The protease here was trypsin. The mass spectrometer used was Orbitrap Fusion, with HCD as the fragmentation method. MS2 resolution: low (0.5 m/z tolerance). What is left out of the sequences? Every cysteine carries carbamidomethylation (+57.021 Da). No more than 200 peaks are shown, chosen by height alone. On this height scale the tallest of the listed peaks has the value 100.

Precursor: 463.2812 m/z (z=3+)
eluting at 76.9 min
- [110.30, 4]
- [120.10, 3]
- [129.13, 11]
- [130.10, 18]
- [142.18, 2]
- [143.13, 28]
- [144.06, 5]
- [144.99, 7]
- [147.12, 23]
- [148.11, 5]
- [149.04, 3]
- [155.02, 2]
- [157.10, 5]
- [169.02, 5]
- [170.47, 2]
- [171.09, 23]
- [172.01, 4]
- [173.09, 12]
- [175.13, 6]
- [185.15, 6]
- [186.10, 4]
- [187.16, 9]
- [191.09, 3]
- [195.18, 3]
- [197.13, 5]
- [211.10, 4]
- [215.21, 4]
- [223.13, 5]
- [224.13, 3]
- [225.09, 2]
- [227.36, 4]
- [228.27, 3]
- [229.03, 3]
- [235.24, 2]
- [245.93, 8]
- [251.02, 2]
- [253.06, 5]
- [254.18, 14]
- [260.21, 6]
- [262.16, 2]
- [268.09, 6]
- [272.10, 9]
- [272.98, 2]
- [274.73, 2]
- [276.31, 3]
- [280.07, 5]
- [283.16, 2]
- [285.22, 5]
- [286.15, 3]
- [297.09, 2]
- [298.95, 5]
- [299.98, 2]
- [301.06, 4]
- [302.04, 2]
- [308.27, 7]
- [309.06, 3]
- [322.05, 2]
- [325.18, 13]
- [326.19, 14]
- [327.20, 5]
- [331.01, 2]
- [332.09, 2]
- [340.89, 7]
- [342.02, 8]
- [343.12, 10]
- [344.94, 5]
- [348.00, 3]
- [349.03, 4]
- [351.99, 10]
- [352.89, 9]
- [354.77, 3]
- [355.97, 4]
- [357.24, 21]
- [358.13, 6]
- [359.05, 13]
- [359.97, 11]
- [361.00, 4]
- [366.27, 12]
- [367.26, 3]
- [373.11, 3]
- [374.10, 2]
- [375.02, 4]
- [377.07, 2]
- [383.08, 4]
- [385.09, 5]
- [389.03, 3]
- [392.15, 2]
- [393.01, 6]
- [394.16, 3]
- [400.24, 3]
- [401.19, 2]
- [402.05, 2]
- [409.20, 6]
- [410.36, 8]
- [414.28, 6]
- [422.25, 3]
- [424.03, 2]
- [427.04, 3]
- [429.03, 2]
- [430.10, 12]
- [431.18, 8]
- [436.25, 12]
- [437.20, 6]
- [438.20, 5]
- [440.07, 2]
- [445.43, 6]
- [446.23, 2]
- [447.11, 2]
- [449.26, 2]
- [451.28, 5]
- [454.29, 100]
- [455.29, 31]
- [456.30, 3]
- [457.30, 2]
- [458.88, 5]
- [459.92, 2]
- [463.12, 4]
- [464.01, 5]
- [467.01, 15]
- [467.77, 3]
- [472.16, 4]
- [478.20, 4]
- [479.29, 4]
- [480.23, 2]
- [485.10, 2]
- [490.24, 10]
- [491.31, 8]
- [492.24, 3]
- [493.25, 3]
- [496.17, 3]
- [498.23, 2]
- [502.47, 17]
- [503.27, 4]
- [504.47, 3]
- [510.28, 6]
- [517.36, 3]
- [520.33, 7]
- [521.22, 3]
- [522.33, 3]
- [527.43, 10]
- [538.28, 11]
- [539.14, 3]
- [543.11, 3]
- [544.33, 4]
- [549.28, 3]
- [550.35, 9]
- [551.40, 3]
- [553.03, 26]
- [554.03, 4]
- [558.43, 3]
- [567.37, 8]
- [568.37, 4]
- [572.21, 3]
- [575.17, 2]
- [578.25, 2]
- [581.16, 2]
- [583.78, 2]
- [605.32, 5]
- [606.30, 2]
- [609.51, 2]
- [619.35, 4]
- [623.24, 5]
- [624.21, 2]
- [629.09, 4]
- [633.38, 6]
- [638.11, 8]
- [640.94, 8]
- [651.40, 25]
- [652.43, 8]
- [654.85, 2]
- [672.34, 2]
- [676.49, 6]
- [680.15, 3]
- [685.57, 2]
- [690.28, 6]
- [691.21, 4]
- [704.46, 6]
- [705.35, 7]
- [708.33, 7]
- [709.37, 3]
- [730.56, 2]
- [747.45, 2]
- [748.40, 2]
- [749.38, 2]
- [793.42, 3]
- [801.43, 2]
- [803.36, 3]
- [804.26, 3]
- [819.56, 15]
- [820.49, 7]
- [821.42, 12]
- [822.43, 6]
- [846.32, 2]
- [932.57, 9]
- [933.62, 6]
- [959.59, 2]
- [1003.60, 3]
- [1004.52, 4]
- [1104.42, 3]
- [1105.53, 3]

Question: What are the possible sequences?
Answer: LGITAIDHIPPLK
Certainty: confident, 99%

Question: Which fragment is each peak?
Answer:
ion	m/z
y1-H2O	129.13
y1-NH3	130.10
a2	143.13
y1	147.12
b2	171.09
y2	260.21
b7²⁺	343.12
y3	357.24
y3+i	358.13
y4-H2O	436.25
y4	454.29
y4+i	455.29
y8²⁺	467.01
y9²⁺	502.47
y5-NH3	550.35
y5-NH3+i	551.40
y10²⁺	553.03
y5	567.37
y5+i	568.37
y6	704.46
y7	819.56
y7+i	820.49
b8	821.42
b8+i	822.43
y8	932.57
y8+i	933.62
y9	1003.60